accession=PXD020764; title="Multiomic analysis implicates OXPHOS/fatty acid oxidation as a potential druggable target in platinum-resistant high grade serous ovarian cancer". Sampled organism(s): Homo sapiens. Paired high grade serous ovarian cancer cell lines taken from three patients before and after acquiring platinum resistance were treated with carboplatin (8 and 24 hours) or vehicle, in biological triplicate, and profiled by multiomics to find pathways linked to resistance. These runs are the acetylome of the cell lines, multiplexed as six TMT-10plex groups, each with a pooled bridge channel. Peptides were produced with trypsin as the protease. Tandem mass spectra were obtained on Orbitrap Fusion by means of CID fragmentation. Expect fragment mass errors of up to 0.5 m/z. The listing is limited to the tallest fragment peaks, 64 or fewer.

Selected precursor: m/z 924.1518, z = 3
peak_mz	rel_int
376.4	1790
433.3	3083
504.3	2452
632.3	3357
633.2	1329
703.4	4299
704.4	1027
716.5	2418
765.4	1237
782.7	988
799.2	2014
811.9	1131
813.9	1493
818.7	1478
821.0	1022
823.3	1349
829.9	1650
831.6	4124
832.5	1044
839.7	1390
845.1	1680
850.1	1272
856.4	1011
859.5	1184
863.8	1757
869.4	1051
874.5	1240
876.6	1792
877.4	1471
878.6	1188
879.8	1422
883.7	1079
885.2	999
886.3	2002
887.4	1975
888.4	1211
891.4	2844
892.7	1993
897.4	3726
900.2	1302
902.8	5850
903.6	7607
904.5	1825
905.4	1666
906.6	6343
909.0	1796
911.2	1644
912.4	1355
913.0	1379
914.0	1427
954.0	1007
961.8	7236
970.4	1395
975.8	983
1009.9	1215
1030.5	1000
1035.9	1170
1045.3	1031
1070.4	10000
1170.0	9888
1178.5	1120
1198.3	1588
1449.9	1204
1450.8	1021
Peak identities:
- y1, 376.4
- y2, 433.3
- y3, 504.3
- y4, 632.3
- y4 iso1, 633.2
- y5, 703.4
- y5 iso1, 704.4
- b10-H2O 2+, 716.5
- y6, 831.6
- y6 iso1, 832.5
- a6, 859.5
- b6-H2O, 869.4
- b13 2+, 914.0
- b14 2+, 970.4
- b16 2+, 1070.4
- b18 2+, 1170.0
- b8, 1178.5
- b19 2+, 1198.3
Shortlist:
#1 [+229.1629]-AEAEAWYQTK[+42.0106]FETLQAQAGK[+229.1629]	firm, 99%
Mods: a TMT 6/10/11-plex tag on the N-terminus, acetylation on K10 and a TMT 6/10/11-plex tag on K20
Chemical formula: C120[13C]8H194N28[15N]2O38
Monoisotopic mass: 2769.4379 Da
Precursor error: -1.6 ppm
Intensity explained: 37%
Cleavages seen: 8 of 19
Precursor neutral mass: 2769.434 Da